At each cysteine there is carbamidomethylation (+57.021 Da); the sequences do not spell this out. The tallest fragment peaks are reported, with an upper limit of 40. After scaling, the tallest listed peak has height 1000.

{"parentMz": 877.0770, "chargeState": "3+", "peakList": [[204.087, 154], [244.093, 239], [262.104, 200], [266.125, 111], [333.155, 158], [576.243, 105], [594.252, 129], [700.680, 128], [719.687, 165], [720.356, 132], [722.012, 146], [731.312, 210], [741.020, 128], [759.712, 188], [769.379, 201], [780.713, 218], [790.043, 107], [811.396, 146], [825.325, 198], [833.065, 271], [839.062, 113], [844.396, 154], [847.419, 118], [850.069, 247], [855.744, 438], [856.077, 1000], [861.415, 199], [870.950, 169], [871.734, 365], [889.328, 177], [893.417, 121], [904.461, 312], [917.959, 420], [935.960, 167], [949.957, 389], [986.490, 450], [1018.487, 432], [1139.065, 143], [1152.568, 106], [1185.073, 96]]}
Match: [-17.0265]-QEM[+15.9949]EKEDRRYNPPIIHQGFQD, probability 90%
PTMs: cyclisation to pyroglutamate on the N-terminus and oxidation on M3; Molecular formula: C113H169N33O38S; Monoisotopic mass: 2628.2027 Da; Intensity explained: 46%; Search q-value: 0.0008; Protein's organism: Mus musculus; Neutral mass: 2628.209 Da; Residues the ladder does not order: Q1-D7, R8-I14, Q17-F19, Q20-D21
Assigned peaks: 262.104 (y2+); 594.252 (y5+); 731.312 (y6+); 844.396 (y7+); 870.950 (y14++); 889.328 (b7+); 893.417 (b14++); 949.957 (b15++); 1018.487 (b16++); 244.093 (y2-H2O+); 576.243 (y5-H2O+); 825.325 (b7-CH4SO+); 855.744 (prec-CH4SO+++); 333.155 (internal-QGF); 856.077 (prec-CH4SO+++ 13C)

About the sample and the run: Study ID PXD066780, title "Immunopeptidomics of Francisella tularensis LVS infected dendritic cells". Which protease was used? None; the peptides were measured undigested. Spectra were acquired on Q Exactive.